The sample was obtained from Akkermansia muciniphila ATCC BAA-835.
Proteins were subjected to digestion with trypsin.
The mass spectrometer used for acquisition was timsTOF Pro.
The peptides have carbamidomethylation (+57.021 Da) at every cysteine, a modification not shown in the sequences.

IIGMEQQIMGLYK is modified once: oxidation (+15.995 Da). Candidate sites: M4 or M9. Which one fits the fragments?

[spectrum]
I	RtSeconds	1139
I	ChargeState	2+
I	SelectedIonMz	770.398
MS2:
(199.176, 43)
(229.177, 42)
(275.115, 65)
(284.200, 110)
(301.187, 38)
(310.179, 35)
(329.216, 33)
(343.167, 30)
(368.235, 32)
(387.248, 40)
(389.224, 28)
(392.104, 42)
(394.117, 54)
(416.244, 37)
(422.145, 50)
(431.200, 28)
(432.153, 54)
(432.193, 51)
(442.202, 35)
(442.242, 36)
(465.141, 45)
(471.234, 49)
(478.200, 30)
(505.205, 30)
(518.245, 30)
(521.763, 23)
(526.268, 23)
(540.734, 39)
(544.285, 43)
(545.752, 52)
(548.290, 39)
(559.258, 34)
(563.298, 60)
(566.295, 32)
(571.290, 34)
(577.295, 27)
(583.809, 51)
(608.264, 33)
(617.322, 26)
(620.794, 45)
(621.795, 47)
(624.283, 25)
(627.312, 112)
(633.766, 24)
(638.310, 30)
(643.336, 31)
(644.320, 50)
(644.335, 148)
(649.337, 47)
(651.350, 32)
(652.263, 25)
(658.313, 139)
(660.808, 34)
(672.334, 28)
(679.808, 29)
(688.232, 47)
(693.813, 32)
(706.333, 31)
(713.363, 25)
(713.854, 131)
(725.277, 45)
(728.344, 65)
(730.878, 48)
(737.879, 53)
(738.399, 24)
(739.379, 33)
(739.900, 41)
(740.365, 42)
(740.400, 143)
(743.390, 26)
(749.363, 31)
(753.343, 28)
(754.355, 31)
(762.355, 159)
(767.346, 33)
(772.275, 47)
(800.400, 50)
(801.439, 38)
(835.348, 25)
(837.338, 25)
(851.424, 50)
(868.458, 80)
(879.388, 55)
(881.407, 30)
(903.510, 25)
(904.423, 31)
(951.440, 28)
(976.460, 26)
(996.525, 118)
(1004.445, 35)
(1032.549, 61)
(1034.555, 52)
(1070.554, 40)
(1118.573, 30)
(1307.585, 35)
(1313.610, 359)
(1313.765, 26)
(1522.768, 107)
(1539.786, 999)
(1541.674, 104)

It is M9, and not M4, that fits y5 at 627.312, y6 at 740.400 and y8 at 996.525. It is on M9, making the peptide IIGMEQQIM[Oxidation]GLYK.

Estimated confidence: 99%
Peaks accounted for: 310.179 [y2], 627.312 [y5], 740.400 [y6], 868.458 [y7], 996.525 [y8], 1313.610 [y11], 713.854 [y12²⁺], 284.200 [b3], 544.285 [b5], 672.334 [b6], 800.400 [b7], 851.424 [y7-NH3], 526.268 [b5-H2O], 738.399 [prec-CH4SO²⁺], 1539.786 [prec]